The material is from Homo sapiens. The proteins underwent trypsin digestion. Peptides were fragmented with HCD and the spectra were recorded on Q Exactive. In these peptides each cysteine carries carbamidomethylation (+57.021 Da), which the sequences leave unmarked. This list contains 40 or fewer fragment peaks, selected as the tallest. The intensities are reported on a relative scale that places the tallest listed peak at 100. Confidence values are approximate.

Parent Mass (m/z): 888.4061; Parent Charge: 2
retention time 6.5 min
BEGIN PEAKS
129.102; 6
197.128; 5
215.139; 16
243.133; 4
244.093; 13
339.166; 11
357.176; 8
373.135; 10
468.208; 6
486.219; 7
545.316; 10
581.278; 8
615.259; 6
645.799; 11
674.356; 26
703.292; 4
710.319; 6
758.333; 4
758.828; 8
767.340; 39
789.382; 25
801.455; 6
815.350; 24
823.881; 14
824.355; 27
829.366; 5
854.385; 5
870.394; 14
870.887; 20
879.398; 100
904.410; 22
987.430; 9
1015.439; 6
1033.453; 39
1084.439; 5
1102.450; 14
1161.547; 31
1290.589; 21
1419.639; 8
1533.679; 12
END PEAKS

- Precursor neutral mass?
  1774.798 Da [(m/z − 1.00728) × 2].

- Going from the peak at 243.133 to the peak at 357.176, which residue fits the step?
  Peak-to-peak difference 114.043; matches asparagine (N), residue mass 114.043.

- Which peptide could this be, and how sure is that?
  1. EINEEKEDDEQNRK (very high, 99%)

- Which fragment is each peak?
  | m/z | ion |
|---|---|
| 545.316 | y4 |
| 674.356 | y5 |
| 789.382 | y6 |
| 904.410 | y7 |
| 1033.453 | y8 |
| 1161.547 | y9 |
| 581.278 | y9++ |
| 1290.589 | y10 |
| 645.799 | y10++ |
| 1419.639 | y11 |
| 710.319 | y11++ |
| 1533.679 | y12 |
| 767.340 | y12++ |
| 823.881 | y13++ |
| 243.133 | b2 |
| 357.176 | b3 |
| 486.219 | b4 |
| 615.259 | b5 |
| 987.430 | b8 |
| 1102.450 | b9 |
| 815.350 | b13++ |
| 129.102 | y1-H2O |
| 1015.439 | y8-H2O |
| 758.333 | y12-H2O++ |
| 758.828 | y12-NH3++ |
| 339.166 | b3-H2O |
| 468.208 | b4-H2O |
| 854.385 | b7-H2O |
| 1084.439 | b9-H2O |
| 215.139 | a2 |
| 879.398 | parent-H2O++ |
| 244.093 | internal NE |
| 373.135 | internal NEE |

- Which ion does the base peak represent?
  Assignment for m/z 879.398: parent-H2O++, i.e. the whole peptide after loss of water.